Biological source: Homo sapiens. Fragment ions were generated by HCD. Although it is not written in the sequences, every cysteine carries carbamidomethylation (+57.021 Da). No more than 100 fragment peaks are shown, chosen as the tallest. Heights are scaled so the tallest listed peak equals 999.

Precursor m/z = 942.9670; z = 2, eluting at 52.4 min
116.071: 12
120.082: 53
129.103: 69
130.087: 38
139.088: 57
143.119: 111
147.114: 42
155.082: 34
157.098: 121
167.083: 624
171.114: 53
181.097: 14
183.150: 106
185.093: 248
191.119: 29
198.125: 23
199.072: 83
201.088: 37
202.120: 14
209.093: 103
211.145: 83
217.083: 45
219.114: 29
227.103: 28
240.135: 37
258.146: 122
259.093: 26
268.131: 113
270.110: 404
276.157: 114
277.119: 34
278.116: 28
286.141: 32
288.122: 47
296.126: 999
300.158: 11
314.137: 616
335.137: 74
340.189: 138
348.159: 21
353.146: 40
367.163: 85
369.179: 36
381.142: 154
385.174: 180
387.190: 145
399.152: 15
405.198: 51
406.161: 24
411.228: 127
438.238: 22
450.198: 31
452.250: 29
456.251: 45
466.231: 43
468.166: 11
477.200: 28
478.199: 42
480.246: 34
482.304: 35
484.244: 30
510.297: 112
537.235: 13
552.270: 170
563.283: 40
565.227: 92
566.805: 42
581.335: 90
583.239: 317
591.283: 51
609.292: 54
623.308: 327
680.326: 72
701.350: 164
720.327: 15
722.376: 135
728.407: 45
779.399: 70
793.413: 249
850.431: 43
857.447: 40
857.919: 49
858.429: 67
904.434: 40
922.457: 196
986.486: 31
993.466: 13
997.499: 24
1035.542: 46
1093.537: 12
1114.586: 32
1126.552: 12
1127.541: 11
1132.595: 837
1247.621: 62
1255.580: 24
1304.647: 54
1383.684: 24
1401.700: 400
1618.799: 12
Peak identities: 147.114 y1, 276.157 y2, 405.198 y3, 552.270 y4, 623.308 y5, 722.376 y6, 793.413 y7, 922.457 y8, 1035.542 y9, 1132.595 y10, 566.805 y10++, 1247.621 y11, 1304.647 y12, 1401.700 y13, 701.350 y13++, 857.919 y16++, 171.114 b2, 484.244 b5, 129.103 y1-H2O, 130.087 y1-NH3, 258.146 y2-H2O, 387.190 y3-H2O, 1114.586 y10-H2O, 1383.684 y13-H2O, 466.231 b5-H2O, 563.283 b6-H2O, 143.119 a2, 456.251 a5, 270.110 PGD internal, 296.126 PSE-H2O internal, 300.158 EAV internal, 314.137 PSE internal, 340.189 PLE internal, 348.159 AFE internal, 367.163 PGDP internal, 399.152 EPGD internal, 406.161 FEE internal, 411.228 PLEA internal, 477.200 AFEE internal, 480.246 PGDPL internal, 510.297 PLEAV internal, 581.335 PLEAVA internal, 583.239 PSEPGD internal, 609.292 PGDPLE internal, 120.082 imm F
Possible sequences:
1. AVPSEPGDPLEAVAFEEK (0.99)
Formula: C84H129N19O30 | Theoretical neutral mass: 1883.9153 Da | Protein: Tyrosine 3-monooxygenase (TH, P07101)